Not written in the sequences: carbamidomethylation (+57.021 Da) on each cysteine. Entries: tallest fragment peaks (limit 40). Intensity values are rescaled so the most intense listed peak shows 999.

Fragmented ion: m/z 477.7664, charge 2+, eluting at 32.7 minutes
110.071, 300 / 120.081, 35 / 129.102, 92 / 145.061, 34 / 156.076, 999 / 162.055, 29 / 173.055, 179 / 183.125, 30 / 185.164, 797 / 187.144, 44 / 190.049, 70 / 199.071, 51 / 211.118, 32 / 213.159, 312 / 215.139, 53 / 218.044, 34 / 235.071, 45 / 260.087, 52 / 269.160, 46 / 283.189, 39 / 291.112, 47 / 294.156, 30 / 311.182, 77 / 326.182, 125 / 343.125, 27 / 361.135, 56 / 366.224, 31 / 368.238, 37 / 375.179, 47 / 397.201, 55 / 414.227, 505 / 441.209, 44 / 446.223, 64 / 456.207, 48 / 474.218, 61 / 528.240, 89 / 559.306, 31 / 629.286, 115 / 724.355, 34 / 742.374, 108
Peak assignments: 110.071 = imm H; 145.061 = int DG-CO; 156.076 = y1; 173.055 = int DG; 185.164 = a2; 187.144 = int LT-CO; 213.159 = b2; 215.139 = int LT; 260.087 = int SDG; 269.160 = y2; 326.182 = y3; 361.135 = int TSDG; 441.209 = y4; 528.240 = y5; 629.286 = y6; 724.355 = y7-H2O; 742.374 = y7
Rank 1: IVLTSDGIH
Match confidence: near certain, 99%
Matched intensity: 69% | Backbone bonds with an ion: 7 of 8 | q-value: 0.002 | Source protein: Putative 2C-like protein phosphatase (PA4673.14, C6JW52) | Species: Pseudomonas aeruginosa | Observed mass: 953.518 Da | Residues whose order the peaks leave open: I1-V2

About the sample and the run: Taxonomy: Pseudomonas aeruginosa PAO1. A Coomassie-stained gel band of the protein PfpC from Pseudomonas aeruginosa MPAO1 was digested in-gel and analysed by LC-MS/MS. The aim was to map its N-terminal sequence and detect its degradation. Recorded for this sample: strain: MPAO1; extract: in-gel protease digest. Peptides were generated by digestion with chymotrypsin. Analysis was carried out on Q Exactive HF.